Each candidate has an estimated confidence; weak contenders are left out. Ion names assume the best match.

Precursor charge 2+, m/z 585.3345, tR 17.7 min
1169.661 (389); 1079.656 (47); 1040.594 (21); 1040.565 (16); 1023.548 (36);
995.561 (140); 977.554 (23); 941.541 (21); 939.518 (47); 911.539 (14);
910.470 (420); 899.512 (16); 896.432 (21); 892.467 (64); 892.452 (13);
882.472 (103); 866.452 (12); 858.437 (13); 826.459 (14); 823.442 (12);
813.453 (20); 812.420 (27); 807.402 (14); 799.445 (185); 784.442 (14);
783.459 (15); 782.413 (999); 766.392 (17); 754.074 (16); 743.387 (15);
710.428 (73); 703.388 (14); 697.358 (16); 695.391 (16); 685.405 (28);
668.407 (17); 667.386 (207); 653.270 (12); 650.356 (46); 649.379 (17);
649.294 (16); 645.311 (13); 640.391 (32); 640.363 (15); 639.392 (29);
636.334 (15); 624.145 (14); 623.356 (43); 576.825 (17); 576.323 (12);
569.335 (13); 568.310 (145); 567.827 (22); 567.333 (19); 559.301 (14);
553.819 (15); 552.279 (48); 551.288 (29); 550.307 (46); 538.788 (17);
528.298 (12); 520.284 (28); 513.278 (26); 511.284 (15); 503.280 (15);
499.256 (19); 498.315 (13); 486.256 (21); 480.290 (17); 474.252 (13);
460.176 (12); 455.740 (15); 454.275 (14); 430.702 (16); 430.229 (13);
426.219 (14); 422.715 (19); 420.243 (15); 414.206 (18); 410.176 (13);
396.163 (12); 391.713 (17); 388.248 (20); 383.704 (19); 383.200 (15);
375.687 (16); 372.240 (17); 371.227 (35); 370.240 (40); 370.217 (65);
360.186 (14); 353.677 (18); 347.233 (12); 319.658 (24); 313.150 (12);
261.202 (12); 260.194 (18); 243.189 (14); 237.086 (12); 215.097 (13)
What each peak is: 260.194 y2, 370.217 b3, 370.240 y3-18, 371.227 y3-17, 383.200 b7-17(2+), 388.248 y3, 391.713 b7(2+), 454.275 internal-VRPT, 455.740 b8(2+), 486.256 y4-17, 503.280 y4, 550.307 b5-18, 551.288 b5-17, 568.310 b5, 576.323 prec-18(2+), 576.825 prec-17(2+), 639.392 a6, 649.379 b6-18, 650.356 b6-17, 667.386 b6, 703.388 y6, 782.413 b7, 882.472 a8, 892.467 b8-18, 910.470 b8, 939.518 y8-17, 995.561 a9, 1023.548 b9, 1169.661 prec
Top hit: NVRPTVDQLK (prob. 0.99)
PTMs: none | Precursor error: -1.7 ppm | Matched intensity: 67% | Backbone bonds with an ion: 7 of 9 | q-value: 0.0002 | Source protein: Fibrinogen beta chain (fgb, A0A6P6JKQ8) | Measured neutral mass: 1168.654 Da | Order taken from the database: N1-R3

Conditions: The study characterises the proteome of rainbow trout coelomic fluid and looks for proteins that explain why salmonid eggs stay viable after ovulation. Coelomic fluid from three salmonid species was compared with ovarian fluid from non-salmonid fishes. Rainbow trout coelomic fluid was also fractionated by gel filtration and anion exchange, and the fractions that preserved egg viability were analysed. The peptides result from digestion with trypsin. Acquisition was done on timsTOF Pro.